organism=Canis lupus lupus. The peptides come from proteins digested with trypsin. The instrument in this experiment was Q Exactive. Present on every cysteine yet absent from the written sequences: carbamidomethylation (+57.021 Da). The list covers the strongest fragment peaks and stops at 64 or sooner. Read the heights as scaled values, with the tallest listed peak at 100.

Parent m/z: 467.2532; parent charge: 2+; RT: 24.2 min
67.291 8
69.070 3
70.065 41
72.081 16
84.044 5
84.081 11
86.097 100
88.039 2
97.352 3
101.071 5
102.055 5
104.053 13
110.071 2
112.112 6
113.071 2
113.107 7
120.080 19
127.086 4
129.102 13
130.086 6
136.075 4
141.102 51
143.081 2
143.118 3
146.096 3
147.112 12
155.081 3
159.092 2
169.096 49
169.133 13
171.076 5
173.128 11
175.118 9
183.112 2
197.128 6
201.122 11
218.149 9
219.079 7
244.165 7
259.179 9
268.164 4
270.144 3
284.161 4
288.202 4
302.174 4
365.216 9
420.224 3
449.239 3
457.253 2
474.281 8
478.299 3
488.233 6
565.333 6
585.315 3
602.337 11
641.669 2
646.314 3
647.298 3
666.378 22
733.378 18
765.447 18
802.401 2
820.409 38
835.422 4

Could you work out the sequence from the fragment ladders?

The 2+ precursor at m/z 467.2532 corresponds to a neutral mass of 932.492 Da.

y-ion ladder, read starting at the C-terminus, from H2O plus a proton (19.018):
y1 175.118: +156.100 = R
y2 288.202: +113.084 = L/I
y3 474.281: +186.079 = W
y4 602.337: +128.056 = Q
y5 733.378: +131.041 = M
y6 820.409: +87.031 = S
Gap between the last y ion and the whole peptide (MH+): 113.09 = L/I

The matched peptide reads ISMQWLR and has a calculated mass of 932.490 Da. Note that the steps do not separate L from I.

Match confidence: almost certain, 99%
Fragment annotation: 84.044 is immonium Q-17 | 86.097 is immonium L/I | 101.071 is immonium Q | 104.053 is immonium M | 159.092 is immonium W | 173.128 is a2 | 175.118 is y1 | 183.112 is b2-18 | 201.122 is b2 | 288.202 is y2 | 457.253 is y3-17 | 474.281 is y3 | 585.315 is y4-17 | 602.337 is y4 | 733.378 is y5 | 802.401 is y6-18 | 820.409 is y6